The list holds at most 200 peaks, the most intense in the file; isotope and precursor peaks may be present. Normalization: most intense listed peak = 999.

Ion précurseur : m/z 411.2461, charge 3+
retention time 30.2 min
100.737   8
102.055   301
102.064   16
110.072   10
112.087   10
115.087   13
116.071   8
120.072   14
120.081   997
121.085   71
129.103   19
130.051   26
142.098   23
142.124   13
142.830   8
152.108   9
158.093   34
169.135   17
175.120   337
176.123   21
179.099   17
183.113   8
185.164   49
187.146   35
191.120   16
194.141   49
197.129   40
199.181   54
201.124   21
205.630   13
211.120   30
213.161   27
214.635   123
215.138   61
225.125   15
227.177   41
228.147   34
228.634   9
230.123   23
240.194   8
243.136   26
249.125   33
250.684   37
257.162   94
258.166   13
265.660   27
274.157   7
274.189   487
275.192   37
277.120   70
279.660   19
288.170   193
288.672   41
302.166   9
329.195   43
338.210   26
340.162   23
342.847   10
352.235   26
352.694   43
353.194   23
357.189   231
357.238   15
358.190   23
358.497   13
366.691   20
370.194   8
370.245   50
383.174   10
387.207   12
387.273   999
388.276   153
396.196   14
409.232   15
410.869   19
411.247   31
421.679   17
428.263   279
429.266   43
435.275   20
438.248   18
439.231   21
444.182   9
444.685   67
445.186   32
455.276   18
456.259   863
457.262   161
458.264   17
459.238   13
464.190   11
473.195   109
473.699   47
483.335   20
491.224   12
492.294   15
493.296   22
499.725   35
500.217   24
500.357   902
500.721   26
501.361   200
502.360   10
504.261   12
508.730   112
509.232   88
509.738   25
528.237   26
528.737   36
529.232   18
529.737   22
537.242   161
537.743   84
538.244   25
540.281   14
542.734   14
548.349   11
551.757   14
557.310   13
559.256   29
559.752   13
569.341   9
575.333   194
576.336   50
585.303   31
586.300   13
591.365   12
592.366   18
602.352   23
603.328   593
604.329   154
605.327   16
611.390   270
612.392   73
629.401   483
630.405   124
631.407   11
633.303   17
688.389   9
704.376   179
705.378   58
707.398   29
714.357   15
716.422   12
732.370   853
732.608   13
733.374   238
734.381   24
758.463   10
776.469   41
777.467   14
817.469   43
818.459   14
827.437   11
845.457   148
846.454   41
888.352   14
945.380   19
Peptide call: AREVFELLVR (0.99)
Precursor error: +6.5 ppm | Explained intensity: 81% | Cleavages seen: 8 of 9 | Protein match: Vitamin B12-dependent ribonucleotide reductase (DVU_3379, Q725P5) | Residues: 266-275 | Taxon: Nitratidesulfovibrio vulgaris | Order not fixed by the main ion series: A1-R2
Fragment ions: 175.120 is y1 +R, 274.189 is y2 +V, 387.273 is y3 +L, 194.141 is y3^2+, 500.357 is y4 +L, 250.684 is y4^2+, 629.401 is y5 +E, 776.469 is y6 +F, 228.147 is b2 +AR, 357.189 is b3 +E, 179.099 is b3^2+, 456.259 is b4 +V, 228.634 is b4^2+, 603.328 is b5 +F, 302.166 is b5^2+, 732.370 is b6 +E, 366.691 is b6^2+, 845.457 is b7 +L, 158.093 is y1-NH3, 257.162 is y2-NH3, 370.245 is y3-NH3, 483.335 is y4-NH3, 611.390 is y5-H2O, 758.463 is y6-H2O, 211.120 is b2-NH3, 340.162 is b3-NH3, 438.248 is b4-H2O, 439.231 is b4-NH3, 714.357 is b6-H2O, 827.437 is b7-H2O, 329.195 is a3, 428.263 is a4, 575.333 is a5, 704.376 is a6, 411.247 is prec^3+, 185.164 is internal-LV-CO, 199.181 is internal-LL-CO, 213.161 is internal-LV, 215.138 is internal-EL-CO, 225.125 is internal-EL-H2O, 227.177 is internal-LL, 243.136 is internal-EL, 249.125 is internal-FE-CO, 277.120 is internal-FE, 102.055 is imm(E), 112.087 is imm(R-NH3), 120.081 is imm(F), 121.085 is imm(F) M+1, 176.123 is y1 M+1, 258.166 is y2-NH3 M+1, 275.192 is y2 M+1, 358.190 is b3 M+1, 388.276 is y3 M+1, 429.266 is a4 M+1, 457.262 is b4 M+1, 458.264 is b4 M+2, 501.361 is y4 M+1, 502.360 is y4 M+2, 576.336 is a5 M+1, 604.329 is b5 M+1, 612.392 is y5-H2O M+1, 630.405 is y5 M+1, 631.407 is y5 M+2, 705.378 is a6 M+1, 733.374 is b6 M+1, 734.381 is b6 M+2, 777.467 is y6 M+1, 846.454 is b7 M+1

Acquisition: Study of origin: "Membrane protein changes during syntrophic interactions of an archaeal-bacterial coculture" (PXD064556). Species in the dataset: Nitratidesulfovibrio vulgaris str. Hildenborough and Methanococcus maripaludis S2. Experimental condition: material: whole cells; medium: CCMA medium, anaerobic, 37 °C; time: stationary phase. Peptides were produced with trypsin as the protease. Measured on Orbitrap Exploris 480 (HCD).